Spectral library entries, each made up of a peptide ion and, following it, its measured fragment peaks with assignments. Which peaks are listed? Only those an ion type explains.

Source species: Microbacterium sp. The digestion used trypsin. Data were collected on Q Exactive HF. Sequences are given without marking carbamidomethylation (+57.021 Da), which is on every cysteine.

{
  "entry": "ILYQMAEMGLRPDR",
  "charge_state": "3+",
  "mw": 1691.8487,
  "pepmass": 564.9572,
  "data": {"136.076": [100, "Imm-Y"], "158.092": [3, "y1-NH3"], "175.119": [47, "y1"], "199.181": [78, "a2"], "201.088": [3, "int AE"], "227.175": [28, "b2"], "249.160": [11, "int LY-CO"], "260.109": [2, "int QM"], "277.154": [2, "int LY"], "292.130": [23, "int YQ"], "387.199": [10, "y3"], "423.172": [2, "int YQM"], "522.768": [2, "y9++"], "588.289": [5, "y10++"], "652.314": [3, "y11++"], "696.376": [5, "y6-NH3"], "733.847": [15, "y12++"], "790.392": [2, "y13++"], "827.421": [7, "y7-NH3"], "956.453": [2, "y8-NH3"], "1027.502": [3, "y9-NH3"], "1158.548": [3, "y10-NH3"]}
}
ID confidence: 99%